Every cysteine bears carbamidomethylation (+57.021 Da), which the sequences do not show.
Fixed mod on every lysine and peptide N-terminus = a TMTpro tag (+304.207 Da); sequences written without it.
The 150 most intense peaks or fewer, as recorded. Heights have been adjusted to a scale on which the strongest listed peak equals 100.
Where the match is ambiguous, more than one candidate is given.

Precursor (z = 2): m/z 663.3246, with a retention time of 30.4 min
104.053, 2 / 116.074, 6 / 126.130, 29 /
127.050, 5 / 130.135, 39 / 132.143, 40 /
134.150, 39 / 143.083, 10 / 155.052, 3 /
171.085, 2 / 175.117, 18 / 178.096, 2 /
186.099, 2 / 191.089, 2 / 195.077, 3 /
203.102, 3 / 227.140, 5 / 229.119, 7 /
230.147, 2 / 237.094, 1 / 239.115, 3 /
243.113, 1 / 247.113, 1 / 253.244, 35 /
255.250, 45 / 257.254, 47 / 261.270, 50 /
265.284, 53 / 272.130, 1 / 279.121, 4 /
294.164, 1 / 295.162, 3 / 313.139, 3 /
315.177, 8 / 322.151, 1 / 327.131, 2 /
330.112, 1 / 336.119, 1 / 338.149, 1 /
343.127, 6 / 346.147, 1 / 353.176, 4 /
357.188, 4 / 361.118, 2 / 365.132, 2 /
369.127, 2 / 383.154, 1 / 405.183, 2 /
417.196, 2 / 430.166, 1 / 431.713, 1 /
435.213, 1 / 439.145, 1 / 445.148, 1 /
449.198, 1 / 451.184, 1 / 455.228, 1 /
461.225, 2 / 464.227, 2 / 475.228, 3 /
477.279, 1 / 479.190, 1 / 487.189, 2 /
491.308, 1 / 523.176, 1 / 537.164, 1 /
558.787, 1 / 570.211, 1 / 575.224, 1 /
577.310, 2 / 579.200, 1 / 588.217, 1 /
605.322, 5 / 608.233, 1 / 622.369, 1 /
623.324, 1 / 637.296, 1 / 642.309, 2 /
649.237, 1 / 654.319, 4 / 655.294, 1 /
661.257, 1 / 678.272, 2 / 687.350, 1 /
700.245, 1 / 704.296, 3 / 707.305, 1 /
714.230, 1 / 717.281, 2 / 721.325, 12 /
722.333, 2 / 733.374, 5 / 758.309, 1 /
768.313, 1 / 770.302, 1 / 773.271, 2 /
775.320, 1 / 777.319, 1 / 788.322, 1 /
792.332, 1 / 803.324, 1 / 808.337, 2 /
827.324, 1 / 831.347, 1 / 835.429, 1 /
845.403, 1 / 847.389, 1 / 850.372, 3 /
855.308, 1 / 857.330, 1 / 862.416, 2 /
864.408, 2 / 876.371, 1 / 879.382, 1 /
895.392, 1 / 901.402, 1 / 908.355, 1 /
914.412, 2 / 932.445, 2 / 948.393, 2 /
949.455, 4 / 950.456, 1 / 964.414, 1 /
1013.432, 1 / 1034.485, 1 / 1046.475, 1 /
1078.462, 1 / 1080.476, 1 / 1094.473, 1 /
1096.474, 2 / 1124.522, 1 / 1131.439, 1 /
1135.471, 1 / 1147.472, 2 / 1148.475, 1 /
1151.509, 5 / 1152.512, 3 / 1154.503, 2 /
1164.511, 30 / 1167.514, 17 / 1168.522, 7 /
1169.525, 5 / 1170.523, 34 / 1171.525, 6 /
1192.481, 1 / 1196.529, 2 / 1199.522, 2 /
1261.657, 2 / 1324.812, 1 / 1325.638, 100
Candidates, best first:
1. GNEQESMAR (confidence 90%)
Mods: only the fixed ones; Elemental formula: C46[13C]7H89N15[15N]2O20S; Mass error: -1.5 ppm; Backbone bonds with an ion: 8 of 8; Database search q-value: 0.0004; Order not shown by the fragments: none
Fragment matches:
| m/z | ion |
|---|---|
| 104.053 | immonium M |
| 126.130 | tag reporter |
| 130.135 | tag reporter |
| 132.143 | tag reporter |
| 134.150 | tag reporter |
| 175.117 | y1 |
| 464.227 | y4 |
| 605.322 | b3 |
| 654.319 | parent-H2O 2+ |
| 704.296 | y6-NH3 |
| 721.325 | y6 |
| 722.333 | y6 iso1 |
| 733.374 | b4 |
| 845.403 | b5-NH3 |
| 850.372 | y7 |
| 862.416 | b5 |
| 932.445 | b6-NH3 |
| 949.455 | b6 |
| 950.456 | b6 iso1 |
| 964.414 | y8 |
| 1080.476 | b7 |
| 1151.509 | b8 |
| 1152.512 | b8 iso1 |
| 1325.638 | parent |

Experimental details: In terms of species, the sample is from Cricetulus griseus. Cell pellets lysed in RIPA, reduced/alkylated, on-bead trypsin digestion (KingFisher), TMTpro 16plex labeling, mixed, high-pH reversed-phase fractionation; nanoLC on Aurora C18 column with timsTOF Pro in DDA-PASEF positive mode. Experimental condition: run type: fraction series; strain: CHO-K1 GS; material: cells; extract: tryptic peptides, high pH reversed-phase fraction; fraction: fraction 1. Cleavage enzyme: trypsin. Spectra from timsTOF Pro.